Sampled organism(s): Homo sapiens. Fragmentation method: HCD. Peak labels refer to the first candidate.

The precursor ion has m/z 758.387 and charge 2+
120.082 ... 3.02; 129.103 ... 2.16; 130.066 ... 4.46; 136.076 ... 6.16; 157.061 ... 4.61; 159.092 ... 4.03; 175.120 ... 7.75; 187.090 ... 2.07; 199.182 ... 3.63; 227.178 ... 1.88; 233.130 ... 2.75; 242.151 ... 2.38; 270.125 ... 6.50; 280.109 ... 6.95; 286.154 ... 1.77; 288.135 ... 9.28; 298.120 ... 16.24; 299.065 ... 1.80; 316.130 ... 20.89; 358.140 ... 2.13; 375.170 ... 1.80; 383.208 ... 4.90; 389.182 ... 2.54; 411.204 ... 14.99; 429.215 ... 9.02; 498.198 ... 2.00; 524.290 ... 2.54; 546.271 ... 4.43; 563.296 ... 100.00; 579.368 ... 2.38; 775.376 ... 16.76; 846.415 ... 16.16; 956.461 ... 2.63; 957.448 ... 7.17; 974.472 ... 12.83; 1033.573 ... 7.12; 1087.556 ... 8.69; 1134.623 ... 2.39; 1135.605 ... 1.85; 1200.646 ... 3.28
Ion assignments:
136.076: immonium Y
159.092: immonium W
175.120: y1
199.182: int(LI-CO)
227.178: int(LI)
242.151: int(IQ)
286.154: y2-NH3
288.135: a2
298.120: b2-H2O
316.130: b2
389.182: int(PYQ)
411.204: b3-H2O
429.215: b3
524.290: b4-H2O
546.271: y4-NH3
563.296: y4
775.376: y6
846.415: y7
956.461: y8-H2O
957.448: y8-NH3
974.472: y8
1087.556: y9
1200.646: y10
Shortlist:
#1 EWLIQAPDPYQR (99%)
Elemental formula: C70H102N18O20 | Explained intensity: 82% | Bond coverage: 7 of 11 | Protein match: Neuropilin-1 (NRP1, O14786) | Taxon: Homo sapiens | Neutral mass: 1514.759 Da | Order not fixed by the main ion series: E1-W2, P7-D8, P9-Q11